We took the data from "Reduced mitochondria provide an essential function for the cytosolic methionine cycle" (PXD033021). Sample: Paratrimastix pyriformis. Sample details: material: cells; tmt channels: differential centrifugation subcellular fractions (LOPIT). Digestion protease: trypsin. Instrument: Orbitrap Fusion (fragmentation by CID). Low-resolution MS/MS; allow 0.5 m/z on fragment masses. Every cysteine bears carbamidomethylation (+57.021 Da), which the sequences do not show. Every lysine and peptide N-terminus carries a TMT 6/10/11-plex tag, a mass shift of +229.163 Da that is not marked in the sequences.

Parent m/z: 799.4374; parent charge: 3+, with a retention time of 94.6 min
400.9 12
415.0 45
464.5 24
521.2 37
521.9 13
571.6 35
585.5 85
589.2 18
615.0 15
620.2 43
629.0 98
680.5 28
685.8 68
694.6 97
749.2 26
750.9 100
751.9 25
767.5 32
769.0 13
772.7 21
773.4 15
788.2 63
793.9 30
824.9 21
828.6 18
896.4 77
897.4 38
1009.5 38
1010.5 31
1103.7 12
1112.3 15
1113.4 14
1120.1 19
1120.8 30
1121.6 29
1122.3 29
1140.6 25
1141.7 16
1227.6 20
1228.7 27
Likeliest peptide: KLQVNQSMIFCNSVNR
Est. probability: 0.99
Other possibilities: -
Precursor mass error: +1.4 ppm
Backbone bonds with an ion: 9 of 15
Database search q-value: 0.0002
Source protein: DEAD-box ATP-dependent RNA helicase 6 (PAPYR_4172, A0ABQ8UKN7)
Position in protein: 329-344
Neutral mass: 2395.290 Da
Order not shown by the fragments: K1-Q3, N12-R16
Peak assignments:
  750.9 b9^2
  629.0 b7^2
  694.6 b8^2
  585.5 b6^2
  896.4 y7
  415.0 b3^2
  1009.5 y8
  897.4 y7 iso1
  521.2 b5^2
  1010.5 y8 iso1
  749.2 y6
  1140.6 y9
  464.5 b4^2
  824.9 b10^2
  1227.6 y10
  589.2 y5
  828.6 b3
  1141.7 y9 iso1